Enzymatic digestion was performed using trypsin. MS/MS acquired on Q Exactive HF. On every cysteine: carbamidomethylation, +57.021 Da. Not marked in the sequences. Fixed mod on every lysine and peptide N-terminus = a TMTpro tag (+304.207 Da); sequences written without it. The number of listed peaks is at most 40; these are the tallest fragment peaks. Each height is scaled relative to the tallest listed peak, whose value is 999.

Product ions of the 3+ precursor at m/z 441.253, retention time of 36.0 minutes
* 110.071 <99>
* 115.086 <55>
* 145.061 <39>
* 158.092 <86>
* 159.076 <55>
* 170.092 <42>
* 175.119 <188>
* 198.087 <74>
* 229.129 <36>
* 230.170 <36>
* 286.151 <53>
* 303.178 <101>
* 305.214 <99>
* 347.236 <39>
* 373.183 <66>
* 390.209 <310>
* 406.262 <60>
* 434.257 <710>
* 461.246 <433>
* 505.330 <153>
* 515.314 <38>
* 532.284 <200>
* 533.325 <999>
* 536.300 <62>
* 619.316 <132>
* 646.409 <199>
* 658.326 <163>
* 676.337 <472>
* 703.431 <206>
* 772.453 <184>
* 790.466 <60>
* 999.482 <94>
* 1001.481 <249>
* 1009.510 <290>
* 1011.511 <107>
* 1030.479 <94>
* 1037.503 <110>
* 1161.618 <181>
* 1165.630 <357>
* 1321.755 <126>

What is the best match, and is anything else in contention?
EVLGSAASGAR
Est. probability: 0.99

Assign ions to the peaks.
533.33	b2
434.26	b1
676.34	y8
461.25	y5
390.21	y4
703.43	b4
532.28	y6
646.41	b3
175.12	y1
772.45	b5-18
658.33	y8-18
505.33	a2
619.32	y7
303.18	y3
305.21	whole tag
158.09	y1-17
373.18	y4-17
790.47	b5
406.26	a1
159.08	internal SA
286.15	y3-17
145.06	internal GS
515.31	b2-18
229.13	y2-17

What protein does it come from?
Calcium-dependent secretion activator 1 (Cadps, Q62717), residues 22 to 32.

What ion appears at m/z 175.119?
m/z 175.119 corresponds to y1, i.e. the last residue (R), charge 1+.

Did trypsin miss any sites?
Zero missed sites.